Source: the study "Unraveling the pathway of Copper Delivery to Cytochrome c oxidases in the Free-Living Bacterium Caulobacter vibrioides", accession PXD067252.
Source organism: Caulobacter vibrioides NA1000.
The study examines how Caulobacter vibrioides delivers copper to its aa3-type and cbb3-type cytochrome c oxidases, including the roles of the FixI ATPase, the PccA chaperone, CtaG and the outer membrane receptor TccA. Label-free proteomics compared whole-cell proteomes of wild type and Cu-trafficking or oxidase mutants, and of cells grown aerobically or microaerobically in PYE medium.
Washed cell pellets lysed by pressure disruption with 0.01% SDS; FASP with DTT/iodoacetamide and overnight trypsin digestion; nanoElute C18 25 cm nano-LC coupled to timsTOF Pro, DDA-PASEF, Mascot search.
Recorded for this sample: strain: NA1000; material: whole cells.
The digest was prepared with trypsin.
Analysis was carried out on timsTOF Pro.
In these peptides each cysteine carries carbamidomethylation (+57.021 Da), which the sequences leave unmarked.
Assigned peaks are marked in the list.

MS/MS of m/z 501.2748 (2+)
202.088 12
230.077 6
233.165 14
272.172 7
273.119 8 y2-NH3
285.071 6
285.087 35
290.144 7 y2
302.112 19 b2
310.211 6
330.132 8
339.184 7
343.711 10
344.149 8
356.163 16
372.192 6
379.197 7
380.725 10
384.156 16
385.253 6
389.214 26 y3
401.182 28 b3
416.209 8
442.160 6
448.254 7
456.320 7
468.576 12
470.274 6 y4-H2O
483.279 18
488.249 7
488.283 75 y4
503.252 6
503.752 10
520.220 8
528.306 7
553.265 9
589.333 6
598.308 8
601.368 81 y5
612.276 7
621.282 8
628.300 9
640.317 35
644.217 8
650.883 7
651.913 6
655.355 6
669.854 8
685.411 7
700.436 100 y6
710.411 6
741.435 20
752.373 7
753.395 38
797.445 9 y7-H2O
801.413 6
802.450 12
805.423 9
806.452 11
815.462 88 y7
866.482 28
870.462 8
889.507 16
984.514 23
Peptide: WDVLVVDR [0.99]
PTMs: none
Molecular formula: C46H72N12O13
Calculated monoisotopic mass: 1000.5342 Da
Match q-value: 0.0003
Measured neutral mass: 1000.535 Da
Peptide ends: one end was not made by the enzyme